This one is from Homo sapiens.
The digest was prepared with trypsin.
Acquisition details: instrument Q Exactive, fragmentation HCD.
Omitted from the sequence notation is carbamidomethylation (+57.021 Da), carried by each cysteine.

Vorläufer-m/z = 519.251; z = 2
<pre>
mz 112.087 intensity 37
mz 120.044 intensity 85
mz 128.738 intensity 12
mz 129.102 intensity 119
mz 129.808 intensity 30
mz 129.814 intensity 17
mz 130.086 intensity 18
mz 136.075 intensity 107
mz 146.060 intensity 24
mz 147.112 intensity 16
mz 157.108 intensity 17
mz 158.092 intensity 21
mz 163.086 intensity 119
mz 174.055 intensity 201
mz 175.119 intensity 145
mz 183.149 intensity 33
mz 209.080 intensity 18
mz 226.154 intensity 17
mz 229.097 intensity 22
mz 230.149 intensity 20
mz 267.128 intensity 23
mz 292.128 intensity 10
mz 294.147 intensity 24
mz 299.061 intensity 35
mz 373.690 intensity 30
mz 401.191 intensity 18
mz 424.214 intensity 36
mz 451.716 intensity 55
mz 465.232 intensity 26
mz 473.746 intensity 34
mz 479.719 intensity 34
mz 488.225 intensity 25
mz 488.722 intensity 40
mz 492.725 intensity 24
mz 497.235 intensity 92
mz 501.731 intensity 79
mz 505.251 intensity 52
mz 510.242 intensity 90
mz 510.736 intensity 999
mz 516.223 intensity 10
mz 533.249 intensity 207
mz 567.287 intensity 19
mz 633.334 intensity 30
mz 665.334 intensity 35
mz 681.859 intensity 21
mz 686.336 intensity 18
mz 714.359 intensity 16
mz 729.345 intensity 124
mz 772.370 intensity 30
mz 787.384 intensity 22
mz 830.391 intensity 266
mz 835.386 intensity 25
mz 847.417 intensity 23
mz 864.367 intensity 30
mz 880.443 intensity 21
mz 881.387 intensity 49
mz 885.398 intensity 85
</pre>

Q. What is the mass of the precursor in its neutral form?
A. A neutral mass of 1036.487 Da follows from (m/z − 1.00728) × 2.

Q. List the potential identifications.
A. W[Trp->Kynurenin]TGRPTCR 90%

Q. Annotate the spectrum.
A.
* 175.119 = y1
* 533.249 = y4
* 267.128 = y4++
* 373.690 = y6++
* 847.417 = y7
* 424.214 = y7++
* 292.128 = b2
* 505.251 = b4
* 157.108 = y1-H2O
* 158.092 = y1-NH3
* 516.223 = y4-NH3
* 729.345 = y6-NH3
* 830.391 = y7-NH3
* 488.225 = b4-NH3
* 163.086 = a1
* 510.242 = p-H2O++
* 510.736 = p-NH3++
* 112.087 = immonium R-NH3

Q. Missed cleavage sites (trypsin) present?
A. The peptide contains none.